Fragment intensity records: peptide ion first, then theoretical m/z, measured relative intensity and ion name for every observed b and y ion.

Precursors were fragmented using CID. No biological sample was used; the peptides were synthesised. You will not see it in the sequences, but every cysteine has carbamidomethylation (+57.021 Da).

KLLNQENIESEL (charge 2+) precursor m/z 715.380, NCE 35
mz 261.145 intens 6 "y2"
mz 348.177 intens 16 "y3"
mz 355.270 intens 10 "b3"
mz 469.313 intens 5 "b4"
mz 477.219 intens 22 "y4"
mz 541.796 intens 20 "b9++"
mz 585.312 intens 17 "b10++"
mz 590.303 intens 7 "y5"
mz 597.372 intens 9 "b5"
mz 649.833 intens 100 "b11++"
mz 704.346 intens 7 "y6"
mz 726.414 intens 8 "b6"
mz 833.389 intens 4 "y7"
mz 840.457 intens 12 "b7"
mz 953.541 intens 64 "b8"
mz 961.447 intens 4 "y8"
mz 1075.490 intens 14 "y9"
mz 1082.584 intens 71 "b9"
mz 1169.616 intens 29 "b10"
mz 1188.574 intens 3 "y10"
mz 1298.659 intens 4 "b11"

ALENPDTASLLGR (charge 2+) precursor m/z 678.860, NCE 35
mz 232.140 intens 13 "y2"
mz 314.171 intens 7 "b3"
mz 345.224 intens 14 "y3"
mz 428.214 intens 23 "b4"
mz 458.309 intens 12 "y4"
mz 465.256 intens 17 "y9++"
mz 522.278 intens 10 "y10++"
mz 525.267 intens 2 "b5"
mz 545.341 intens 35 "y5"
mz 586.799 intens 11 "y11++"
mz 616.378 intens 19 "y6"
mz 640.294 intens 4 "b6"
mz 643.341 intens 2 "y12++"
mz 717.425 intens 11 "y7"
mz 741.341 intens 4 "b7"
mz 812.378 intens 10 "b8"
mz 832.452 intens 9 "y8"
mz 899.411 intens 3 "b9"
mz 929.505 intens 100 "y9"
mz 1012.495 intens 5 "b10"
mz 1043.548 intens 40 "y10"
mz 1125.579 intens 10 "b11"
mz 1172.591 intens 12 "y11"
mz 1182.600 intens 1 "b12"

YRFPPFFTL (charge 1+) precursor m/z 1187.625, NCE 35
mz 467.240 intens 15 "b3"
mz 624.339 intens 10 "y5"
mz 661.346 intens 1 "b5"
mz 721.392 intens 100 "y6"
mz 808.414 intens 3 "b6"
mz 868.460 intens 25 "y7"
mz 955.482 intens 6 "b7"
mz 1024.562 intens 2 "y8"
mz 1056.530 intens 16 "b8"

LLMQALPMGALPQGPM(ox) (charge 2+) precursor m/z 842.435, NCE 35
mz 263.106 intens 1 "y2"
mz 320.127 intens 4 "y3"
mz 545.239 intens 47 "y5"
mz 557.312 intens 6 "b5"
mz 658.323 intens 22 "y6"
mz 670.396 intens 55 "b6"
mz 729.360 intens 7 "y7"
mz 767.448 intens 1 "b7"
mz 786.381 intens 8 "y8"
mz 898.489 intens 5 "b8"
mz 955.510 intens 2 "b9"
mz 1014.475 intens 100 "y10"
mz 1026.547 intens 21 "b10"
mz 1127.559 intens 4 "y11"
mz 1139.632 intens 45 "b11"
mz 1198.596 intens 2 "y12"
mz 1326.654 intens 2 "y13"
mz 1364.743 intens 3 "b13"
mz 1421.764 intens 2 "b14"

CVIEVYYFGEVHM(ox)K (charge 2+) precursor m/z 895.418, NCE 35
mz 260.106 intens 2 "b2"
mz 294.148 intens 4 "y2"
mz 373.190 intens 7 "b3"
mz 431.207 intens 5 "y3"
mz 432.208 intens 3 "y7++"
mz 502.233 intens 11 "b4"
mz 513.739 intens 3 "y8++"
mz 530.276 intens 8 "y4"
mz 595.271 intens 3 "y9++"
mz 601.301 intens 10 "b5"
mz 644.805 intens 2 "y10++"
mz 659.318 intens 6 "y5"
mz 709.326 intens 2 "y11++"
mz 716.340 intens 21 "y6"
mz 748.848 intens 7 "b12++"
mz 764.365 intens 23 "b6"
mz 765.869 intens 17 "y12++"
mz 815.403 intens 5 "y13++"
mz 822.365 intens 8 "b13++"
mz 863.408 intens 100 "y7"
mz 927.428 intens 5 "b7"
mz 1026.471 intens 18 "y8"
mz 1074.496 intens 7 "b8"
mz 1131.518 intens 3 "b9"
mz 1189.535 intens 41 "y9"
mz 1260.561 intens 3 "b10"
mz 1288.603 intens 12 "y10"
mz 1359.629 intens 3 "b11"
mz 1417.646 intens 7 "y11"
mz 1496.688 intens 7 "b12"
mz 1530.730 intens 7 "y12"
mz 1643.723 intens 3 "b13"

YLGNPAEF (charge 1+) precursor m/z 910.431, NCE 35
mz 277.155 intens 5 "b2"
mz 295.129 intens 3 "y2"
mz 448.219 intens 14 "b4"
mz 463.219 intens 100 "y4"
mz 545.272 intens 3 "b5"
mz 577.262 intens 8 "y5"
mz 616.309 intens 26 "b6"
mz 634.283 intens 11 "y6"
mz 745.352 intens 61 "b7"
mz 747.367 intens 1 "y7"

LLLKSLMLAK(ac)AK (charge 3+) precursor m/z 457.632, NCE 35
mz 218.150 intens 5 "y2"
mz 227.175 intens 13 "b2"
mz 230.150 intens 3 "y4++"
mz 286.692 intens 16 "y5++"
mz 340.259 intens 2 "b3"
mz 352.212 intens 5 "y6++"
mz 388.255 intens 16 "y3"
mz 400.259 intens 15 "b7++"
mz 492.320 intens 3 "b9++"
mz 516.318 intens 4 "y9++"
mz 555.386 intens 1 "b5"
mz 572.377 intens 100 "y5"
mz 577.372 intens 1 "b10++"
mz 629.402 intens 14 "y11++"
mz 668.471 intens 8 "b6"
mz 703.417 intens 2 "y6"
mz 799.511 intens 21 "b7"
mz 903.533 intens 1 "y8"
mz 912.595 intens 2 "b8"

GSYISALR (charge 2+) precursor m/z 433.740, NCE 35
mz 145.061 intens 3 "b2"
mz 175.119 intens 4 "y1"
mz 280.182 intens 1 "y5++"
mz 288.203 intens 10 "y2"
mz 308.124 intens 17 "b3"
mz 359.240 intens 27 "y3"
mz 361.713 intens 58 "y6++"
mz 405.229 intens 4 "y7++"
mz 421.208 intens 55 "b4"
mz 446.272 intens 100 "y4"
mz 508.240 intens 17 "b5"
mz 559.356 intens 47 "y5"
mz 579.277 intens 7 "b6"
mz 692.361 intens 5 "b7"
mz 722.420 intens 14 "y6"

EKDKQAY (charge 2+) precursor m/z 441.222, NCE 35
mz 182.081 intens 100 "y1"
mz 253.118 intens 34 "y2"
mz 258.145 intens 12 "b2"
mz 315.166 intens 3 "b5++"
mz 350.685 intens 25 "b6++"
mz 373.172 intens 13 "b3"
mz 376.701 intens 84 "y6++"
mz 381.177 intens 38 "y3"
mz 501.267 intens 16 "b4"
mz 509.272 intens 32 "y4"
mz 624.299 intens 85 "y5"
mz 629.325 intens 19 "b5"
mz 700.362 intens 38 "b6"